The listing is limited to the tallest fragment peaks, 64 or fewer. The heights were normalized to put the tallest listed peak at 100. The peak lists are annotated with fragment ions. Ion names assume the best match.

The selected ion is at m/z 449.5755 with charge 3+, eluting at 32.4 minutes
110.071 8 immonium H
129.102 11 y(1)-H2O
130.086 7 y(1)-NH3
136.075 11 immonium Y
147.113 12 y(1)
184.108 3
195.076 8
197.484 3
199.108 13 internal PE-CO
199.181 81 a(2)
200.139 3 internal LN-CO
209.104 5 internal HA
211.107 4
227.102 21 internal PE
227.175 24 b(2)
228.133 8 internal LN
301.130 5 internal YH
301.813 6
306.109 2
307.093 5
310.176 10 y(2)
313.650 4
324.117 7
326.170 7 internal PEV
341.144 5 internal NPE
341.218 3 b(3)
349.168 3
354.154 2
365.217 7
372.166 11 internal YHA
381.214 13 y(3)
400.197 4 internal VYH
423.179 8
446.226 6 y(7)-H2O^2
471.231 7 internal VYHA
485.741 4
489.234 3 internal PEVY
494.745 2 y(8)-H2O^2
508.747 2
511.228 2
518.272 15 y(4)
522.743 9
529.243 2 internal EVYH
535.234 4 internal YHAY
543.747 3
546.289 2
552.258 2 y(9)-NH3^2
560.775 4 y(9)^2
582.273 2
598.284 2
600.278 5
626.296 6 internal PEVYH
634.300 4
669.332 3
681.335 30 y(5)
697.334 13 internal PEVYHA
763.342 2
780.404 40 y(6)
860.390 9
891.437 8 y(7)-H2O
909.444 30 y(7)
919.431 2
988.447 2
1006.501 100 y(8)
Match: LLNPEVYHAYK (confidence 99%)
Formula: C64H95N15O17 | Matched intensity: 83% | Protein match: FAD-binding domain-containing protein (SMACR_07304, A0A8S8ZJW4) | Location: 85-95 | Neutral mass: 1345.705 Da | Stretches of unproven order: none

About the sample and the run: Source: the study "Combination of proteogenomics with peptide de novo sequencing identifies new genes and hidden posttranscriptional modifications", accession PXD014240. Sample species: Sordaria macrospora. Recorded for this sample: strain: R19027 (wild type); genotype: wild type; genome: PRJNA391581; material: mycelium; time: 7 days; medium: BMM liquid medium; method: trypsin digestion, pH 8. Proteins were digested with trypsin.